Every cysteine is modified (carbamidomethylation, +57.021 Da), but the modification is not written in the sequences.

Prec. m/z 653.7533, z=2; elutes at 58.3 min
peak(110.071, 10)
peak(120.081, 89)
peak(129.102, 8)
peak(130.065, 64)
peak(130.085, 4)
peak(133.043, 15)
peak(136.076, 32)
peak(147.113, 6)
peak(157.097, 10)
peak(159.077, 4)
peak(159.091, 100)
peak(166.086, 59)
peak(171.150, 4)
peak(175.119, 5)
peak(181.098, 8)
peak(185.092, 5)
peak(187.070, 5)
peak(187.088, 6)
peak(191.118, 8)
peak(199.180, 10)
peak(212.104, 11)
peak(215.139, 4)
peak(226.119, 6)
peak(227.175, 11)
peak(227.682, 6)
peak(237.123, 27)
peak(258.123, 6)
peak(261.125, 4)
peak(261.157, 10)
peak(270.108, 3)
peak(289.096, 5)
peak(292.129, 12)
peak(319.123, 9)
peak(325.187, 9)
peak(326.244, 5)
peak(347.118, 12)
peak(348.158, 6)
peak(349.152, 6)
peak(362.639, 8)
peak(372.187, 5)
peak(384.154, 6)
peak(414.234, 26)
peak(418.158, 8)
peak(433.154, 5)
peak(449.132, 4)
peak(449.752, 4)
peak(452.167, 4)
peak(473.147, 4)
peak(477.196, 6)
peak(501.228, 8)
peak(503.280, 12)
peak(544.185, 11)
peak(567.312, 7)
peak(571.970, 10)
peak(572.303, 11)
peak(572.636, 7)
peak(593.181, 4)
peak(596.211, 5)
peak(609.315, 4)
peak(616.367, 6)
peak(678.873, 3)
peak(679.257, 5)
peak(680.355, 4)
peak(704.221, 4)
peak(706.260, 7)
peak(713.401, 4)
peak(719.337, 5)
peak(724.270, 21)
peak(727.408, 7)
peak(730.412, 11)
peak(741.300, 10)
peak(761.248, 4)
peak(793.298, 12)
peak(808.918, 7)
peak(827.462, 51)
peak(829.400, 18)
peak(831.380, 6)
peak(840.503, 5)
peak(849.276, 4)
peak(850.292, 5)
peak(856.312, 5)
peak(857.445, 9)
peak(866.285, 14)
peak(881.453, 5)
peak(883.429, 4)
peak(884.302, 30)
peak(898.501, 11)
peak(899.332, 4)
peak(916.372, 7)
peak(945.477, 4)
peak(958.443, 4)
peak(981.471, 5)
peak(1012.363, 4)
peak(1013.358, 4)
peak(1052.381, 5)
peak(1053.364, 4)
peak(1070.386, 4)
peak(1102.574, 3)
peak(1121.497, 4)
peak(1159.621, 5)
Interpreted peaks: 166.086 [y1 +F], 237.123 [y2 +A], 292.129 [b2 +YQ], 349.152 [b3 +G], 596.211 [b5 +SC], 724.270 [b7 +GA], 884.302 [b8 +C], 1070.386 [b9 +W], 706.260 [b7-H2O], 866.285 [b8-H2O], 1052.381 [b9-H2O], 1053.364 [b9-NH3], 856.312 [a8], 289.096 [int CGA], 120.081 [immonium F], 133.043 [immonium C(cam)], 136.076 [immonium Y], 159.091 [immonium W]
Top hit: YQGSCGACWAF, 0.99
Molecular formula: C57H75N15O17S2; Calculated monoisotopic mass: 1305.4907 Da; Precursor mass error: +1.0 ppm; Explained intensity: 40%; Backbone bonds with an ion: 7 of 10; From protein: Cathepsin S (CTSS, P25774); Taxon: Homo sapiens; Measured neutral mass: 1305.492 Da; Residues the ladder does not order: Y1-Q2, S4-C5, G6-A7

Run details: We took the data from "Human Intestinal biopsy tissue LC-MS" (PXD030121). Source species: Homo sapiens. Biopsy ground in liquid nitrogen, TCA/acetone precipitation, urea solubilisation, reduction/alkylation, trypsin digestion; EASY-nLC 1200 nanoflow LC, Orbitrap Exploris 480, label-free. Sample details: material: colon biopsy tissue; clinical group: severe ulcerative colitis; treatment: none (no infliximab history). Proteolysis: trypsin. The instrument was Orbitrap Exploris 480, and the fragmentation method was HCD.